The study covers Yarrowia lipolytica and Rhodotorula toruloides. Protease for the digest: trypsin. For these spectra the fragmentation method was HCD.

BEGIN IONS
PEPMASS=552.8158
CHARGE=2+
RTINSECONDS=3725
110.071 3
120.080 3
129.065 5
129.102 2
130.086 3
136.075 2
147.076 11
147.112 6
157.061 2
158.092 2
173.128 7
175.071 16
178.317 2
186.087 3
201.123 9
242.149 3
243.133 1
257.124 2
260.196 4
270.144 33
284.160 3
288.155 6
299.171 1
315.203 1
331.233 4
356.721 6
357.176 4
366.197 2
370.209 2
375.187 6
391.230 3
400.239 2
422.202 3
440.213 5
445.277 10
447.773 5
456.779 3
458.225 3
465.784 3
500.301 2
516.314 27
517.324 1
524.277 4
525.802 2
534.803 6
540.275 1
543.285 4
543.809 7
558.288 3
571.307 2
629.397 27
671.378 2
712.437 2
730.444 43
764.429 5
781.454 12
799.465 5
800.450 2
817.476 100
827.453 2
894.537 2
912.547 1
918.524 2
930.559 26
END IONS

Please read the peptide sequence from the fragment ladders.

Precursor neutral mass is 1103.617 Da (m/z 552.8158, charge state 2+).

y series (read from the C-terminus; start 19.018, water plus a proton):
y1 147.112: +128.094 = K
y2 260.196: +113.084 = L/I
y3 331.233: +71.037 = A
y4 445.277: +114.044 = N
y5 516.314: +71.037 = A
y6 629.397: +113.083 = L/I
y7 730.444: +101.047 = T
y8 817.476: +87.032 = S
y9 930.559: +113.083 = L/I
Delta (MH+ - last y): 174.07 = a gap consistent with S + S

b series, read from the N-terminus, beginning at a proton (1.007):
b2 175.071: +174.064 = a gap consistent with S + S
b3 288.155: +113.084 = L/I
b4 375.187: +87.032 = S

Result: (174.064 Da)LSTLANALK, incomplete where a mass is shown. I and L are not distinguished.

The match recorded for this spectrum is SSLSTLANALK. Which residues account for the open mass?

- SS: calculated 174.064, observed 174.064
The peptide's calculated mass is 1103.619 Da.

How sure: very high, 99%
Fragment ions:
mz,ion
129.10,y1-H2O
130.09,y1-NH3
147.08,a2
147.11,y1
157.06,b2-H2O
158.09,int AN-CO
173.13,int SL-CO
175.07,b2
186.09,int AN
201.12,int SL
257.12,int ANA
260.20,y2
270.14,b3-H2O
288.16,b3
299.17,int LAN
315.20,y6^2
331.23,y3
356.72,y7-H2O^2
357.18,b4-H2O
370.21,int LANA
375.19,b4
400.24,y8-H2O^2
445.28,y4
456.78,y9-H2O^2
458.23,b5-H2O
465.78,y9^2
516.31,y5
543.81,parent-H2O^2
571.31,b6-H2O
629.40,y6
712.44,y7-H2O
730.44,y7
799.47,y8-H2O
800.45,y8-NH3
817.48,y8
912.55,y9-H2O
930.56,y9